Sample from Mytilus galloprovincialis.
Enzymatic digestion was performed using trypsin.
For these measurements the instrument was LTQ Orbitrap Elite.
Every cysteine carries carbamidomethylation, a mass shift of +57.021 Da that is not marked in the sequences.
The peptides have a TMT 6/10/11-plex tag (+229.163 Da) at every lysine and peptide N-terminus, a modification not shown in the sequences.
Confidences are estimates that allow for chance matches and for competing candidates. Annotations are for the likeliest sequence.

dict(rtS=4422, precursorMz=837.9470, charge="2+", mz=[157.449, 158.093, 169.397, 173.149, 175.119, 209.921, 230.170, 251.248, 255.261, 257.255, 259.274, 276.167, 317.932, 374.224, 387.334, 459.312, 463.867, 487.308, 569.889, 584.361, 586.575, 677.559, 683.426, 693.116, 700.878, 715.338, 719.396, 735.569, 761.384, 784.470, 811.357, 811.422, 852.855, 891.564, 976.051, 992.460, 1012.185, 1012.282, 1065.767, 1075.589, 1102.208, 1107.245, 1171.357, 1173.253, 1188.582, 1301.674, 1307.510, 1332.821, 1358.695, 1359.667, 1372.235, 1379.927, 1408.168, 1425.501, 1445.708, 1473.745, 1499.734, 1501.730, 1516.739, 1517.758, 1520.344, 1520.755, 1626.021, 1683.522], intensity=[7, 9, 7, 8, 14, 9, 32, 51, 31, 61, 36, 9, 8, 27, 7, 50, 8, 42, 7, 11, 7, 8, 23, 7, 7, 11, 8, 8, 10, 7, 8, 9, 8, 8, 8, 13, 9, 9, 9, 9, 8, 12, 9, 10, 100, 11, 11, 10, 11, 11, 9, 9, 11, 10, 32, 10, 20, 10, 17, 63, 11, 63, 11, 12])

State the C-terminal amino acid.
R = arginine.

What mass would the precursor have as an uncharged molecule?
It is 1673.879 Da, since (m/z − 1.00728) × 2 gives that value.

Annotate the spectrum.
m/z 158.093: y1-NH3
m/z 175.119: y1
m/z 230.170: whole tag
m/z 276.167: y2
m/z 374.224: b2
m/z 459.312: a3
m/z 487.308: b3
m/z 584.361: b4
m/z 683.426: b5
m/z 784.470: b6
m/z 992.460: y8
m/z 1188.582: y10
m/z 1301.674: y11
m/z 1358.695: y12

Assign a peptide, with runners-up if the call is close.
SGLPVTTQQEETR [near certain, 99%]

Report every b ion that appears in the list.
b2, b3, b4, b5 and b6.

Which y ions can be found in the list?
y1, y2, y8, y10, y11 and y12.

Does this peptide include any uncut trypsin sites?
None.

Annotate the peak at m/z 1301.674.
The ion y11 accounts for m/z 1301.674: the last 11 residues (LPVTTQQEETR), charge 1+.